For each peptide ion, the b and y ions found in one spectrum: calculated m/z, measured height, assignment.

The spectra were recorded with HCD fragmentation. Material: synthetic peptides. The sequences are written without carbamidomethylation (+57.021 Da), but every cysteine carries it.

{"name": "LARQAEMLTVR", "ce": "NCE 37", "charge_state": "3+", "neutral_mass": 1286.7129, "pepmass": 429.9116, "ions": [[175.119, 80, "y1"], [185.128, 5, "b2"], [235.148, 4, "b4²⁺"], [270.666, 2, "b5²⁺"], [274.187, 22, "y2"], [335.188, 2, "b6²⁺"], [341.230, 26, "b3"], [375.235, 100, "y3"], [469.288, 20, "b4"], [488.319, 77, "y4"], [540.325, 30, "b5"], [552.303, 6, "y9²⁺"], [587.822, 20, "y10²⁺"], [619.360, 43, "y5"], [669.368, 77, "b6"], [748.402, 7, "y6"], [800.408, 13, "b7"], [819.439, 3, "y7"], [947.498, 3, "y8"]]}

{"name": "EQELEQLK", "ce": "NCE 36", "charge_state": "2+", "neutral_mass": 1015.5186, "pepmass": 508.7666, "ions": [[147.113, 57, "y1"], [258.108, 61, "b2"], [260.197, 71, "y2"], [387.151, 4, "b3"], [388.255, 43, "y3"], [500.235, 10, "b4"], [517.298, 100, "y4"], [630.382, 73, "y5"], [759.425, 71, "y6"]]}

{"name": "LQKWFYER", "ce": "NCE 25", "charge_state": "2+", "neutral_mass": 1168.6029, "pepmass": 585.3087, "ions": [[175.119, 8, "y1"], [242.150, 65, "b2"], [304.162, 3, "y2"], [370.245, 9, "b3"], [464.737, 64, "y6²⁺"], [467.225, 11, "y3"], [528.767, 21, "y7²⁺"], [556.324, 16, "b4"], [614.293, 39, "y4"], [703.393, 3, "b5"], [800.373, 99, "y5"], [866.456, 1, "b6"], [928.468, 100, "y6"], [995.499, 2, "b7"], [1056.526, 3, "y7"]]}

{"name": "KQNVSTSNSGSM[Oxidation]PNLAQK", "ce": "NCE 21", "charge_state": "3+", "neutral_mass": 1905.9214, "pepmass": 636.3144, "ions": [[147.113, 9, "y1"], [257.161, 2, "b2"], [275.171, 7, "y2"], [335.698, 26, "y6²⁺"], [346.208, 12, "y3"], [371.204, 1, "b3"], [409.215, 13, "y7²⁺"], [430.217, 2, "b8²⁺"], [452.731, 10, "y8²⁺"], [459.293, 3, "y4"], [470.272, 13, "b4"], [473.733, 13, "b9²⁺"], [481.242, 10, "y9²⁺"], [502.244, 4, "b10²⁺"], [524.758, 15, "y10²⁺"], [545.760, 11, "b11²⁺"], [557.304, 4, "b5"], [581.780, 7, "y11²⁺"], [619.278, 24, "b12²⁺"], [625.296, 14, "y12²⁺"], [658.352, 6, "b6"], [670.388, 100, "y6"], [675.820, 2, "y13²⁺"], [719.336, 5, "y14²⁺"], [724.825, 2, "b14²⁺"], [745.384, 6, "b7"], [781.367, 10, "b15²⁺"], [816.886, 5, "b16²⁺"], [817.424, 16, "y7"], [825.891, 2, "y16²⁺"], [859.427, 11, "b8"], [880.915, 6, "b17²⁺"], [904.456, 10, "y8"], [946.459, 7, "b9"], [961.477, 13, "y9"], [1003.480, 8, "b10"], [1048.509, 4, "y10"], [1090.512, 5, "b11"], [1162.552, 1, "y11"], [1237.548, 7, "b12"]]}

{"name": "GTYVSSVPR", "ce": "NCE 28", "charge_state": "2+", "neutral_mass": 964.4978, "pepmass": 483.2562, "ions": [[159.076, 5, "b2"], [175.119, 2, "y1"], [272.172, 11, "y2"], [322.140, 14, "b3"], [371.240, 5, "y3"], [404.222, 3, "y7²⁺"], [421.208, 4, "b4"], [458.272, 19, "y4"], [545.304, 100, "y5"], [644.373, 32, "y6"], [807.436, 10, "y7"]]}

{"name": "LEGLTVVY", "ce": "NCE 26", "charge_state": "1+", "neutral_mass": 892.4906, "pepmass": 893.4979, "ions": [[243.134, 9, "b2"], [281.150, 18, "y2"], [300.155, 27, "b3"], [380.218, 3, "y3"], [413.239, 15, "b4"], [481.266, 13, "y4"], [514.287, 30, "b5"], [613.356, 100, "b6"], [651.371, 3, "y6"], [712.424, 49, "b7"]]}

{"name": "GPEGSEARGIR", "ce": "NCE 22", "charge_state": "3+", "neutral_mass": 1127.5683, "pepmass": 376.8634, "ions": [[155.081, 18, "b2"], [175.119, 1, "y1"], [284.124, 5, "b3"], [286.685, 12, "y5²⁺"], [351.206, 1, "y6²⁺"], [394.722, 5, "y7²⁺"], [423.233, 63, "y8²⁺"], [487.754, 100, "y9²⁺"], [536.281, 2, "y10²⁺"]]}

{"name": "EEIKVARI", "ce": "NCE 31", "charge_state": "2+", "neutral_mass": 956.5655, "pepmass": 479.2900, "ions": [[132.102, 3, "y1"], [259.092, 49, "b2"], [288.203, 4, "y2"], [293.705, 23, "y5²⁺"], [350.247, 19, "y6²⁺"], [359.240, 39, "y3"], [372.177, 2, "b3"], [413.743, 59, "b7²⁺"], [414.769, 6, "y7²⁺"], [458.309, 96, "y4"], [586.404, 100, "y5"], [599.340, 3, "b5"], [699.488, 44, "y6"], [828.530, 3, "y7"]]}

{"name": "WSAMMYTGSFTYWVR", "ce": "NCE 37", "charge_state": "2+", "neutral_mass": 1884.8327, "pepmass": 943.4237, "ions": [[175.119, 46, "y1"], [274.119, 24, "b2"], [274.187, 9, "y2"], [345.156, 44, "b3"], [460.267, 16, "y3"], [476.196, 11, "b4"], [623.330, 12, "y4"], [724.378, 13, "y5"], [871.446, 18, "y6"], [958.478, 15, "y7"], [1015.500, 80, "y8"], [1116.547, 100, "y9"], [1279.611, 89, "y10"], [1410.651, 41, "y11"], [1541.692, 12, "y12"]]}

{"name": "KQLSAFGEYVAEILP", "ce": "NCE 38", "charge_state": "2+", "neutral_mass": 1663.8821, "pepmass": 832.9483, "ions": [[116.071, 98, "y1"], [229.155, 48, "y2"], [257.161, 4, "b2"], [370.245, 14, "b3"], [431.227, 9, "b8²⁺"], [457.277, 7, "b4"], [512.759, 17, "b9²⁺"], [528.314, 18, "b5"], [562.293, 8, "b10²⁺"], [675.382, 24, "b6"], [732.404, 8, "b7"], [861.446, 94, "b8"], [1024.510, 100, "b9"], [1123.578, 28, "b10"], [1194.615, 20, "b11"], [1323.658, 29, "b12"]]}

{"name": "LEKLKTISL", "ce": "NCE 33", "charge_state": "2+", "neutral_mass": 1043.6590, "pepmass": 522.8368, "ions": [[132.102, 38, "y1"], [219.134, 100, "y2"], [243.134, 50, "b2"], [332.218, 3, "y3"], [371.229, 20, "b3"], [401.773, 39, "y7²⁺"], [413.773, 5, "b7²⁺"], [433.266, 4, "y4"], [457.289, 33, "b8²⁺"], [466.295, 36, "y8²⁺"], [484.313, 26, "b4"], [561.361, 40, "y5"], [612.408, 11, "b5"], [674.445, 48, "y6"], [713.456, 31, "b6"], [802.540, 98, "y7"], [826.540, 22, "b7"], [913.572, 19, "b8"], [931.582, 31, "y8"]]}

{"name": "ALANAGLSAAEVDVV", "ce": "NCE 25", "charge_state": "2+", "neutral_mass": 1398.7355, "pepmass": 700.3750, "ions": [[118.086, 8, "y1"], [185.128, 7, "b2"], [217.155, 30, "y2"], [256.166, 6, "b3"], [332.182, 6, "y3"], [370.208, 10, "b4"], [431.250, 5, "y4"], [441.246, 13, "b5"], [611.351, 23, "b7"], [698.383, 13, "b8"], [769.420, 12, "b9"], [840.457, 17, "b10"], [969.500, 48, "b11"], [1068.568, 16, "b12"], [1183.595, 100, "b13"]]}